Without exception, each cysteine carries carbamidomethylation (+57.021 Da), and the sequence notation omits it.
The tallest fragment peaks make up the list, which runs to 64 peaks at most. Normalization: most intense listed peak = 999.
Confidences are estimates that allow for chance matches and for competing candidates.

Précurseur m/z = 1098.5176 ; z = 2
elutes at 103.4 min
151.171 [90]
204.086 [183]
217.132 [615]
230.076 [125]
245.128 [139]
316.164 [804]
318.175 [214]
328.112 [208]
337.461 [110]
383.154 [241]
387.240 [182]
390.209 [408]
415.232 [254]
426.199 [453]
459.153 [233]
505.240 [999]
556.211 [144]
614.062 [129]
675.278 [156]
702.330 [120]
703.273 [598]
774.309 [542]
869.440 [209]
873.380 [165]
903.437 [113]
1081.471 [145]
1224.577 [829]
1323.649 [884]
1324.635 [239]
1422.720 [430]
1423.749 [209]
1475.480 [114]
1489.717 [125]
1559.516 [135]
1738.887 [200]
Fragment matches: internal-PF-CO (217.13), internal-PF (245.13), internal-PFA (316.16), y(3) (318.18), b(3) (328.11), internal-PFAV (415.23), b(4) (459.15), internal-YQVN (505.24), b(5) (556.21), a(6) (675.28), b(6) (703.27), b(7) (774.31), y(16)^2 (869.44), b(8) (873.38), y(11) (1224.58), y(12) (1323.65), y(13) (1422.72)
Possible sequences:
  [Gln->pyro-Glu]-QESMPFAVVGSDKEYQVNGK, fairly confident
Calculated monoisotopic mass: 2195.0205 Da
Precursor error: +0.1 ppm
Share of listed intensity explained: 69%
Bonds covered: 8 of 19
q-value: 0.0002
Protein: Neuronal-specific septin-3 (Septin3, Q9Z1S5)
Protein positions: 256-275
Organism: Mus musculus
Neutral mass: 2195.021 Da
Residues whose order the peaks leave open: Q1-S3, G10-V17, N18-K20

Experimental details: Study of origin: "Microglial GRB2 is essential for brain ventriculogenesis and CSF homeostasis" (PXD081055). Taxon: Mus musculus. Recorded for this sample: material: whole brain; genotype: microglia-specific Grb2 knockout (Cx3cr1-Cre Grb2 fl/fl); health: hydrocephalus. The digest was prepared with trypsin. The peptide ions were fragmented by HCD; the mass spectrometer was Q Exactive Plus.